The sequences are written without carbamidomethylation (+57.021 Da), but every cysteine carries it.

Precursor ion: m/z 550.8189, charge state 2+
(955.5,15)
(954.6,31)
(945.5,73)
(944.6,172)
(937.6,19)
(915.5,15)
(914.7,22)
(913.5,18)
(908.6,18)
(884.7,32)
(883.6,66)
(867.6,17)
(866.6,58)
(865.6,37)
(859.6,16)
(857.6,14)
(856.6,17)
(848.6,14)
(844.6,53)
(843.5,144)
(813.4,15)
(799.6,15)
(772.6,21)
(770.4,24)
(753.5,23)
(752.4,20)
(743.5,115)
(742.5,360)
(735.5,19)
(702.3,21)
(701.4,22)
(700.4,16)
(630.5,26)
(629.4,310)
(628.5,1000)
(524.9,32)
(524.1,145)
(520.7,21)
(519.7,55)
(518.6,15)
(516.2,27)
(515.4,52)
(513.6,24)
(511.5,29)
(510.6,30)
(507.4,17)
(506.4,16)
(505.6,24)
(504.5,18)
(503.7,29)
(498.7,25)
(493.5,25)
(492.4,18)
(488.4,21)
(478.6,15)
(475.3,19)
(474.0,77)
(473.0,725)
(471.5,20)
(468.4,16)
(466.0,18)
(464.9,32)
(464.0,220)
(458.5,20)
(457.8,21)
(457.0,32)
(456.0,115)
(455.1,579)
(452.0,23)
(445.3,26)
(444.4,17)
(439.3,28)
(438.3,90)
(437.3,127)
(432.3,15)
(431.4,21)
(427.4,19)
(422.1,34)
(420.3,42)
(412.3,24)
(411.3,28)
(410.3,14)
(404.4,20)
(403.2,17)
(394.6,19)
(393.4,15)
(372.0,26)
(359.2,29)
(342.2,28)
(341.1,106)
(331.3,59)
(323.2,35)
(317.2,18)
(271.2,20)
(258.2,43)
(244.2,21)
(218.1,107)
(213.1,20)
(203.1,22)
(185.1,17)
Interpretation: GVTTNPSLIAK
ID confidence: almost certain, 99%
Modifications: none; Elemental formula: C48H85N13O16; Calculated mass: 1099.6237 Da; Precursor mass error: -0.4 ppm; Share of listed intensity explained: 58%; Measured neutral mass: 1099.623 Da; Residues the ladder does not order: G1-V2, P6-L8
Assignments:
628.5,y6
473.0,y9^2
742.5,y7
629.4,y6+i
464.0,y9-H2O^2
944.6,y9
843.5,y8
743.5,y7+i
218.1,y2
341.1,b4-H2O
945.5,y9+i
883.6,b9
866.6,b9-NH3
844.6,y8+i
258.2,b3
865.6,b9-H2O
884.7,b9+i
954.6,b10
359.2,b4
770.4,b8
753.5,b8-NH3
867.6,b9-NH3+i
955.5,b10+i

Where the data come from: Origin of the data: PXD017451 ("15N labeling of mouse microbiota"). Peptides were generated by digestion with trypsin. Instrument and fragmentation method: LTQ Orbitrap Elite, CID. Low-resolution MS/MS; allow 0.5 m/z on fragment masses.